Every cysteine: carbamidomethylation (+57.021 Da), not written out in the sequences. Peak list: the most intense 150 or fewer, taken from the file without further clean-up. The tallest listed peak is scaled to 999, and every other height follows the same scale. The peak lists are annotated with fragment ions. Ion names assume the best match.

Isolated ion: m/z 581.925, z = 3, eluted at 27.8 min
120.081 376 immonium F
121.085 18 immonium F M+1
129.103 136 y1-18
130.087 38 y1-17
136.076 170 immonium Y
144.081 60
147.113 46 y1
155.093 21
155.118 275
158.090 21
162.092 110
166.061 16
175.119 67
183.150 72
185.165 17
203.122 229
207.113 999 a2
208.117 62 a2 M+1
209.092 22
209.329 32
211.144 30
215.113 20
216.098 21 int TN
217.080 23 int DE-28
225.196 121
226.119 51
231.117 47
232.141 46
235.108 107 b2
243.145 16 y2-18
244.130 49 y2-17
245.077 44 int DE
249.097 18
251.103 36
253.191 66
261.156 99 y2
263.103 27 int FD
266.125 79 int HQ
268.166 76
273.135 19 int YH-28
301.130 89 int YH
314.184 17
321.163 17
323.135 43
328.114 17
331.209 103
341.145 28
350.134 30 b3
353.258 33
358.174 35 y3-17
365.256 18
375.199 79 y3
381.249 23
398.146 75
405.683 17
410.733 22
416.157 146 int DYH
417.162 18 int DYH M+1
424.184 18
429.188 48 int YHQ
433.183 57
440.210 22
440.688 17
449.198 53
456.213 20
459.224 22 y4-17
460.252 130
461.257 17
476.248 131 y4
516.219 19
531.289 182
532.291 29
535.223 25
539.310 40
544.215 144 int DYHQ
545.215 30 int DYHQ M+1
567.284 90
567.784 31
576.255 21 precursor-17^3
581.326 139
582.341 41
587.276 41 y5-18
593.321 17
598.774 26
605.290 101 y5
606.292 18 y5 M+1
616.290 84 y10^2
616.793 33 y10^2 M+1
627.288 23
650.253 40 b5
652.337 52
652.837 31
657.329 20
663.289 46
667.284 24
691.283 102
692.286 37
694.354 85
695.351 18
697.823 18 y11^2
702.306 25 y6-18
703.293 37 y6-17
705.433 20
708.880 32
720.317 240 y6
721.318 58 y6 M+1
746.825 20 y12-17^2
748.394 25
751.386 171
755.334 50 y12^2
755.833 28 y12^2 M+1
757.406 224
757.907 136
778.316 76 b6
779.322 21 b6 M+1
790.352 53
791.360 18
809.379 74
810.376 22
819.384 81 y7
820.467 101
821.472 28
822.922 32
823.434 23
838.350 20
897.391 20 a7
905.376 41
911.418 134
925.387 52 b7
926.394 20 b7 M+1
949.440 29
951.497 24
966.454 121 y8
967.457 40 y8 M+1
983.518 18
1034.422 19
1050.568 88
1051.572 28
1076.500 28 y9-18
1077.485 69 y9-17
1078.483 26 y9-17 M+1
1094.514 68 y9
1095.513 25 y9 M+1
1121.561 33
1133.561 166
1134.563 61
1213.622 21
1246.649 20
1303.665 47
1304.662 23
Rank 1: SFDYHQFVDETNNK [firm]
Bonds covered: 12 of 13; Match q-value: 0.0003; Order not fixed by the main ion series: S1-F2

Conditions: The sample analysed here came from Ursus arctos arctos. Experimental condition: material: blood plasma (EDTA); extract: 50K MWCO filter permeate. Digestion enzyme: trypsin. The peptide ions were fragmented by HCD; the mass spectrometer was Q Exactive HF.